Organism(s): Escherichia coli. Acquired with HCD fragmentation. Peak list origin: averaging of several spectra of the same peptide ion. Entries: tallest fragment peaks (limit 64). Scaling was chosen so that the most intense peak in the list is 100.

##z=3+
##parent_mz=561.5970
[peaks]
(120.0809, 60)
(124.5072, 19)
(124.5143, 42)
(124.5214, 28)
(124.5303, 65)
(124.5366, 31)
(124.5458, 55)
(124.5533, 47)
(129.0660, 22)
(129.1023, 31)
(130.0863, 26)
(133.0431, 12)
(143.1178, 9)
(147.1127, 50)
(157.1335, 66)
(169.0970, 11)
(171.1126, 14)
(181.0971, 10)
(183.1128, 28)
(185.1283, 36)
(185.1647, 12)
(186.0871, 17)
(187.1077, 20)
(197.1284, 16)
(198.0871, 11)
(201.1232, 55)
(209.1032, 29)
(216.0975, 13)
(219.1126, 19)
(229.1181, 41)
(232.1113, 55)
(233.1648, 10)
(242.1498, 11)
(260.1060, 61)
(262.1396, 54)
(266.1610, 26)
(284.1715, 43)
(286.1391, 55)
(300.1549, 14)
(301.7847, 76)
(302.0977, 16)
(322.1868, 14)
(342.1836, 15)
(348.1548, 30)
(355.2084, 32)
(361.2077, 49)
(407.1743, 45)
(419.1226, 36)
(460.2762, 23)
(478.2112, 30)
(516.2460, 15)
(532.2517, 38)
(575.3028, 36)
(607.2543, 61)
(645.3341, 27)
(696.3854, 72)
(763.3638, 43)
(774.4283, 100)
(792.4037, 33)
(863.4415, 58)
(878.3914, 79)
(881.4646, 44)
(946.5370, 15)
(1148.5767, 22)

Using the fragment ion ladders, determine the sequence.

The neutral mass of the precursor (m/z 561.5970, 3+) is 1681.769 Da.

y-ion ladder, read starting at the C-terminus, from H2O plus a proton (19.018):
y1 147.1127: +128.0949 = K
y2 262.1396: +115.0269 = D
y3 361.2077: +99.0681 = V
y4 460.2762: +99.0685 = V
y5 575.3028: +115.0266 = D
y7 763.3638: +188.0610 = a gap, perhaps G + M, or S + T
y8 878.3914: +115.0276 = D
From the end of the y ladder to the whole peptide (MH+): 804.39 = an unassigned stretch

b ladder, read from the N-terminal end, beginning with a proton (1.007):
b2 260.1060: +259.0987 = a gap, perhaps C + R, or M + Q
b3 407.1743: +147.0683 = F
b4 478.2112: +71.0369 = A
b5 607.2543: +129.0431 = E

Joining the ladders at b 607.2543 and y 878.3914: 198.14 = maybe V + V

Reading, N- to C-terminus: [259.0987 Da]FAE[198.14 Da]D[188.0610 Da]DVVDK (unresolved stretches are given as masses).

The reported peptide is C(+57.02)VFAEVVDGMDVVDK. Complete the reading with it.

C(+57.02)V weighs 259.099, for the gap of 259.0987.
VV weighs 198.137, for the gap of 198.14.
GM weighs 188.062, for the gap of 188.0610.
Whole peptide: calculated 1681.769 Da, measured 1681.769.

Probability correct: 99%
Marked peaks:
147.11	y1
262.14	y2
361.21	y3
460.28	y4
575.30	y5
763.36	y7
878.39	y8
260.11	b2
407.17	b3
478.21	b4
607.25	b5
129.10	y1-18
130.09	y1-17
133.04	a1
232.11	a2
300.15	internal AEV
348.15	internal FAE
419.12	internal DGMD
120.08	imm. F